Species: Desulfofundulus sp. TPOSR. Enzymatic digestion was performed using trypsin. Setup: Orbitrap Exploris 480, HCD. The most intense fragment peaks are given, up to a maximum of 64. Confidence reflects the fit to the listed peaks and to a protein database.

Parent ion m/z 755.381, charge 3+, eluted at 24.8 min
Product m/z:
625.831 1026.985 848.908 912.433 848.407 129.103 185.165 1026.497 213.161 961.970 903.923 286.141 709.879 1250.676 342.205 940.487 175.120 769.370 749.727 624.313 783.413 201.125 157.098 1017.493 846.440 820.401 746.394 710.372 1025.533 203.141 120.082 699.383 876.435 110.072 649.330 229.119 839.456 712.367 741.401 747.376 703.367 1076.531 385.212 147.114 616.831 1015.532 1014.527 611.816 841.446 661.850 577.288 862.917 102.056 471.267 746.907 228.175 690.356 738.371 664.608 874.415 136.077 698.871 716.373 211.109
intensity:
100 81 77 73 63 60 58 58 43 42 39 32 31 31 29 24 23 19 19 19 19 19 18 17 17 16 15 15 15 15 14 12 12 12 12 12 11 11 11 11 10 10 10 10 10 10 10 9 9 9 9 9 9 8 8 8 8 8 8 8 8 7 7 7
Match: LVEVQGTGEEASFTREELNR
P(correct): 90%
Formula: C95H154N28O36; Backbone bonds with an ion: 7 of 19; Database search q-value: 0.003; Residues whose order the peaks leave open: L1-V2, G6-T7, G8-E10, A11-N19
Peak labels: {"y15²⁺ isotope": 848.908, "y16²⁺": 912.433, "y15²⁺": 848.407, "a2": 185.165, "y18²⁺": 1026.497, "b2": 213.161, "y17²⁺": 961.970, "y16-NH3²⁺": 903.923, "b3": 342.205, "y1": 175.120, "y13²⁺": 769.370, "y18-H2O²⁺": 1017.493, "b7-NH3": 710.372, "imm F": 120.082, "y10²⁺": 611.816, "imm E": 102.056}